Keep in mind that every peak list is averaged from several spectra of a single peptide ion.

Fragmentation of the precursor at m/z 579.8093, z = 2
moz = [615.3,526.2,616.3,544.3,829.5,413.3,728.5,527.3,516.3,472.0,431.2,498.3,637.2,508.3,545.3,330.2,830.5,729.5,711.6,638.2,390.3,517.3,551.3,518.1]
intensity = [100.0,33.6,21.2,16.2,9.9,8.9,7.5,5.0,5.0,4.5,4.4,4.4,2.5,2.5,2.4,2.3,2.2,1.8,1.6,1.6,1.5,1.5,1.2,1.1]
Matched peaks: 390.3 = y(3) +SQR, 615.3 = y(5) +PQ, 728.5 = y(6) +I, 829.5 = y(7) +T, 472.0 = y(8)++ +I, 330.2 = b(3) +TDI, 431.2 = b(4) +T, 544.3 = b(5) +I, 413.3 = b(4)-H2O, 526.2 = b(5)-H2O, 516.3 = a(5), 545.3 = b(5) isotope, 616.3 = y(5) isotope, 729.5 = y(6) isotope, 830.5 = y(7) isotope
First choice: TDITIPQSQR
Reliability: 99%
Calculated mass: 1157.6041 Da
Intensity explained: 91%
Order taken from the database: T1-D2, P6-Q7, S8-R10

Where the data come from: The sample comes from Escherichia coli. Ion dissociation was performed by CID. Low-resolution MS/MS; allow 0.5 m/z on fragment masses.